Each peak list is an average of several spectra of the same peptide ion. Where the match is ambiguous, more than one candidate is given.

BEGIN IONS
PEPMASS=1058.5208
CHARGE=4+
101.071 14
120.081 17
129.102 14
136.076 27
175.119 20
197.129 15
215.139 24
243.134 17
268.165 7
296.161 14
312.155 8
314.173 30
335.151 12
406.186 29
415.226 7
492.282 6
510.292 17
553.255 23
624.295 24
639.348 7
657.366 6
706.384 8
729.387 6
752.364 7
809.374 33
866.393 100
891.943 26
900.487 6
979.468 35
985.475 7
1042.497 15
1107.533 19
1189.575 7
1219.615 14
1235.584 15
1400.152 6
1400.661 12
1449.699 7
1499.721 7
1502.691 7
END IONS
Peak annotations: 866.393 -> y8, 979.468 -> y9, 809.374 -> y7, 314.173 -> b3, 406.186 -> y3, 215.139 -> a2, 624.295 -> y5, 553.255 -> y4, 175.119 -> y1, 1107.533 -> y10, 120.081 -> immonium F, 243.134 -> b2, 510.292 -> b5-H2O, 1235.584 -> y11, 101.071 -> immonium Q, 296.161 -> b3-H2O, 335.151 -> y2, 752.364 -> y6, 900.487 -> b9-H2O, 657.366 -> b6-H2O
Plausible peptides: {"EIAITFATAGASVVVSDIN(deam)ADAAN(deam)HVVN(deam)EIQQLGGQAFAC(cam)R": "90%"}
Modifications: deamidation on N19, deamidation on N24, deamidation on N28 and carbamidomethylation on C40 | Formula: C182H288N50O64S | Calculated mass: 4230.0539 Da | Share of listed intensity explained: 69%

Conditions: Organism of origin: Escherichia coli. Fragmented using HCD.